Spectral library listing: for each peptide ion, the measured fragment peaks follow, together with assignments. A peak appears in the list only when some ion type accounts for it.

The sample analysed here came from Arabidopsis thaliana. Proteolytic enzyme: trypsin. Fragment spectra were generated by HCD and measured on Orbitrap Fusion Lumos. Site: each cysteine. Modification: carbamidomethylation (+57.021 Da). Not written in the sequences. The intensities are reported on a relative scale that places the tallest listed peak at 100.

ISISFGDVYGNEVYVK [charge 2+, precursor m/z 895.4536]
120.080=35 [F immonium]
129.102=22 [y1-H2O]
130.087=10 [y1-NH3]
136.076=37 [Y immonium]
147.112=30 [y1]
172.071=12 [int GN]
173.128=48 [a2]
183.112=20 [b2-H2O]
201.123=100 [b2]
207.112=38 [int SF-CO]
235.107=29 [int SF]
235.143=10 [int VY-CO]
244.093=10 [int NE]
246.181=23 [y2]
263.138=25 [int VY]
270.144=28 [int SIS-H2O]
272.124=10 [int GDV]
288.155=25 [int SIS]
292.129=11 [int SFG]
296.197=31 [b3-H2O]
301.114=14 [int GNE]
320.123=24 [int FGD]
335.135=10 [int YGN]
383.229=14 [b4-H2O]
400.184=19 [int GNEV]
401.238=11 [b4]
407.155=31 [int SFGD]
409.244=53 [y3]
464.176=15 [int YGNE]
506.220=13 [int NEVY]
508.311=29 [y4]
637.352=12 [y5]
751.392=15 [y6]
808.416=56 [y7]
971.482=63 [y8]
1070.546=26 [y9]
1185.572=18 [y10]
1242.598=68 [y11]
1389.661=26 [y12]
1476.701=35 [y13]
Estimated probability: 99%

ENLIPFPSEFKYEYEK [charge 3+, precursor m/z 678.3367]
120.081=31 [F immonium]
129.102=22 [y1-H2O]
130.086=8 [y1-NH3]
136.075=25 [Y immonium]
147.112=14 [y1]
183.148=9 [int IP-CO]
185.092=11 [int PS]
211.143=7 [int IP]
216.097=7 [a2]
217.133=83 [int PF-CO]
226.082=28 [b2-H2O]
228.134=13 [int NL]
244.093=75 [b2]
245.128=32 [int PF]
258.145=8 [y2-H2O]
314.135=7 [int PSE]
339.167=33 [b3-H2O]
341.219=7 [int NLI]
357.177=44 [b3]
611.789=15 [y9^2]
660.314=100 [y10^2]
731.325=21 [y5]
733.849=15 [y11^2]
782.375=22 [y12^2]
859.418=12 [y6]
1006.490=17 [y7]
1135.523=8 [y8]
1222.564=20 [y9]
1319.620=84 [y10]
Estimated probability: 99%

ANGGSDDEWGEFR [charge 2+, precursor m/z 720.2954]
120.081=19 [F immonium]
158.091=19 [a2]
169.060=30 [b2-NH3]
175.118=82 [y1]
186.087=41 [b2]
202.081=25 [int GGS]
226.081=20 [b3-NH3]
322.187=63 [y2]
508.251=100 [y4]
694.331=90 [y5]
823.373=74 [y6]
938.393=63 [y7]
1053.426=55 [y8]
1140.467=55 [y9]
1197.481=43 [y10]
1254.497=81 [y11]
Estimated probability: 99%

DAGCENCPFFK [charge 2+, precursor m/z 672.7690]
120.080=37 [F immonium]
129.101=33 [y1-H2O]
130.085=17 [y1-NH3]
133.042=31 [C(cam) immonium]
147.112=48 [y1]
159.075=63 [a2]
187.069=45 [b2]
226.080=11 [b3-H2O]
244.092=16 [b3]
294.179=43 [y2]
386.108=10 [b4-H2O]
392.194=13 [int PFF]
404.122=13 [b4]
405.157=12 [int CPF]
441.250=10 [y3]
538.298=100 [y4]
542.216=10 [y8-H2O^2]
698.326=28 [y5]
812.367=42 [y6]
924.395=10 [y7-NH3]
941.410=50 [y7]
1158.448=26 [y9]
Estimated probability: 99%